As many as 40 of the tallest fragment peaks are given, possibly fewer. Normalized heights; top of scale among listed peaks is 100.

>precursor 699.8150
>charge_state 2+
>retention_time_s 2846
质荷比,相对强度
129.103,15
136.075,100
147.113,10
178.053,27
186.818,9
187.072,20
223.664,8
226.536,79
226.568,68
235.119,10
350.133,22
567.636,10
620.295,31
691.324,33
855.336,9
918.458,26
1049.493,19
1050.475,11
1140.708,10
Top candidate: DAYMNLAGEEASK [99%]
Elemental formula: C58H91N15O23S
Precursor mass error: +1.5 ppm
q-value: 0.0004
Protein match: Mitochondrial carrier protein (FOMPIDRAFT_1023356, S8E8D5)
Position in protein: 106-118
Neutral mass: 1397.615 Da
Order taken from the database: D1-A2, N5-L6, G8-S12
Annotated peaks: 129.10 y1-H2O | 136.08 immonium Y | 147.11 y1 | 187.07 b2 | 350.13 b3 | 620.30 y6 | 691.32 y7 | 918.46 y9 | 1049.49 y10

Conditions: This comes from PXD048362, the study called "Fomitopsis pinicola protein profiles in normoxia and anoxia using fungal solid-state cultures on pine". The sample was prepared from Fomitopsis pinicola. The protein sample was treated with trypsin for digestion. The data come from Orbitrap Exploris 480.